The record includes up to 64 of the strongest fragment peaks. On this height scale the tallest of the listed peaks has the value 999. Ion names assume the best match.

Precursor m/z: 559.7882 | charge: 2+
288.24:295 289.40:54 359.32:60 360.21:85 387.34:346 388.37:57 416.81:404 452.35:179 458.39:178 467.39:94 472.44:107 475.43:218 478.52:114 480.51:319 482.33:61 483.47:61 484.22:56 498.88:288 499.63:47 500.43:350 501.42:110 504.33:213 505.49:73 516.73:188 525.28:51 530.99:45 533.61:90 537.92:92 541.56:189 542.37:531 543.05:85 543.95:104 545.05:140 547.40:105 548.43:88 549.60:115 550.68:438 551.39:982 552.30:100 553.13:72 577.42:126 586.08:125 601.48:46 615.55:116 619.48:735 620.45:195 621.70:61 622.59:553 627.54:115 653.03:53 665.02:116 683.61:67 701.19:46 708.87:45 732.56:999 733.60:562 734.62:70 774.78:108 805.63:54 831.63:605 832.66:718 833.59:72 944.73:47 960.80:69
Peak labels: y4 = 504.33; y5 +D = 619.48; y6 +I = 732.56; y7 +V = 831.63; b3 +TGE = 288.24; b4 +V = 387.34; b5 +I = 500.43; b6 +D = 615.55; b9 +SIE = 944.73; y5-H2O = 601.48; b5-H2O = 482.33; a4 = 359.32; precursor-H2O^2+ = 550.68; b4 iso1 = 388.37; b5 iso1 = 501.42; y4 iso1 = 505.49; y5 iso1 = 620.45; y6 iso1 = 733.60
Possible peptides:
- TGEVIDSIER (confidence 99%)
Error: +0.3 ppm
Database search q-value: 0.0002
Neutral mass: 1117.562 Da

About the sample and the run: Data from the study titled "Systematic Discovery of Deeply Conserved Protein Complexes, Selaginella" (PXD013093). Source organism: Selaginella moellendorffii. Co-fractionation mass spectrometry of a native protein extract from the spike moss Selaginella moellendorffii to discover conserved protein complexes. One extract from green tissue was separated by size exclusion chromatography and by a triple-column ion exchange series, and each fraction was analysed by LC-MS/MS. Recorded for this sample: run type: fraction series; material: green tissue; extract: native protein extract, size exclusion chromatography; fraction: SEC fraction 03. The digestion used trypsin. Instrument: Orbitrap Fusion Lumos. Fragment masses are of low resolution, good to about 0.5 m/z.